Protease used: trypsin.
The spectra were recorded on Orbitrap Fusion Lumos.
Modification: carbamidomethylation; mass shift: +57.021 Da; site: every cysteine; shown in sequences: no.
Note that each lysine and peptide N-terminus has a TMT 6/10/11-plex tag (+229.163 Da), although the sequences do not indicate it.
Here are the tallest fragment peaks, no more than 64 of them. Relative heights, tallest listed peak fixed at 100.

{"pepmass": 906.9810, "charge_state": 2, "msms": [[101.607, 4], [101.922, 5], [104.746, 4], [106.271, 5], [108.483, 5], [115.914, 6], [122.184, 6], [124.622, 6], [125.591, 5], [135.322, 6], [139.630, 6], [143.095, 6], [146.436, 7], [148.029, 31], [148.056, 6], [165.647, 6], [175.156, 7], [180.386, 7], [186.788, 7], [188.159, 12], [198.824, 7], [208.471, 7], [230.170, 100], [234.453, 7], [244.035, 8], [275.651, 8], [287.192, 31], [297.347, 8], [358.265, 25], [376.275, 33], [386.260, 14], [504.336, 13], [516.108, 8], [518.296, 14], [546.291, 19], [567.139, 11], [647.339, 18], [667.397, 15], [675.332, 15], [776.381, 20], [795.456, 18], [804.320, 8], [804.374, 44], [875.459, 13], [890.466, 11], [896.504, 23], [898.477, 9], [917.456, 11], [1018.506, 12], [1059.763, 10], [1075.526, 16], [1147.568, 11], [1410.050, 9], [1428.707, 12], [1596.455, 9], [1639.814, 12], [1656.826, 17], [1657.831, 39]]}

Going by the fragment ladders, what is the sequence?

Precursor m/z = 906.9810, charge = 2+, neutral mass = 1811.947 Da.

We read the y series from the C-terminus, starting from water plus a proton (19.018):
y1 376.275: +357.257 = K(+229.16)
y2 504.336: +128.061 = Q
y3 667.397: +163.061 = Y
y ion 795.456: +128.059 = a gap that fits Q, or A + G (order open)
y ion 896.504: +101.048 = T
MH+ minus the last y ion: 916.45 = residues not identified by this step

b series read N-terminus first; origin at a proton (1.007):
b1 287.192: +286.185 = G with the terminal +229.16
b2 386.260: +99.068 = V
b3 546.291: +160.031 = C(+57.02)
b4 675.332: +129.041 = E
b5 804.374: +129.042 = E
b6 917.456: +113.082 = L/I
b7 1018.506: +101.050 = T
b8 1075.526: +57.020 = G

Joining the ladders at b 1075.526 and y 667.397: 71.04 = A

GVCEEITGAYQK matches; calculated mass 1811.949 Da. The steps do not tell L from I, so the letters chosen there are not shown by the ladders.

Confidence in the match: almost certain, 99%
Ion assignments: 376.275 y1 +K; 504.336 y2 +Q; 667.397 y3 +Y; 795.456 y5 +GA; 896.504 y6 +T; 287.192 b1 +G; 386.260 b2 +V; 546.291 b3 +C; 675.332 b4 +E; 804.374 b5 +E; 917.456 b6 +I; 1018.506 b7 +T; 1075.526 b8 +G; 358.265 a2; 518.296 a3; 647.339 a4; 776.381 a5; 230.170 cleaved tag